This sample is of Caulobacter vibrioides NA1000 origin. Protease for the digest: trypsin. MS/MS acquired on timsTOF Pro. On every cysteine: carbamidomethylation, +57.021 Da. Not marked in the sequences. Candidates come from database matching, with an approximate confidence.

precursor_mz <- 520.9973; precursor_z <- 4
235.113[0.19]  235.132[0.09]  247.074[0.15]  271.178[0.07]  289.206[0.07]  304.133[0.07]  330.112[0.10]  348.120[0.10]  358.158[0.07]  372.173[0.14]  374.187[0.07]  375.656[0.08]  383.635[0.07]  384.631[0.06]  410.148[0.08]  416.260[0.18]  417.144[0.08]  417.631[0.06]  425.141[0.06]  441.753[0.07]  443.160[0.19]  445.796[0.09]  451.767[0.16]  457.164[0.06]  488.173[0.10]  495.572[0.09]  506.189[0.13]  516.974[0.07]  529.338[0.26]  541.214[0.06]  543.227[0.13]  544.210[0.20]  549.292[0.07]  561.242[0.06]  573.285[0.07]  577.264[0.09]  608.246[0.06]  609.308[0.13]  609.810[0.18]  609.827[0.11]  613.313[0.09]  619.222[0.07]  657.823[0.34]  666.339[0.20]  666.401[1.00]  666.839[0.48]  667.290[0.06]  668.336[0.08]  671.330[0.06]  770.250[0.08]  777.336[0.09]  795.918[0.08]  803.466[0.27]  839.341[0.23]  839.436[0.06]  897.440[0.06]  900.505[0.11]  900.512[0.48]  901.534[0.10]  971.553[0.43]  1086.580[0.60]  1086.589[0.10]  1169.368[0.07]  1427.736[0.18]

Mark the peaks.
y3 at 416.260; y4 at 529.338; y5 at 666.401; y6 at 803.466; y7 at 900.512; y8 at 971.553; y9 at 1086.580; y10++ at 609.308; y11++ at 666.339; b5 at 506.189; y2-NH3 at 271.178; y11-NH3++ at 657.823; y12-NH3 at 1427.736; b5-H2O at 488.173; b6-H2O at 619.222; internal MD at 247.074; internal MDT-H2O at 330.112; internal MDT at 348.120; y10++ 13C at 609.810

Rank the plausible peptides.
ASMDTMINMDAPHHLQLR
Posterior probability: 99%
Next best: none

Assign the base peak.
mz=666.401; ion=y5; description=the last 5 residues (HLQLR), charge 1+

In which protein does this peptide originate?
Cytochrome P450 CypX (CCNA_00995, A0A0H3C733), residues 108 to 125.

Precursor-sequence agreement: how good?
Since the calculated m/z is 520.9986, the error works out to -2.5 ppm.

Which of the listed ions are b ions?
b5.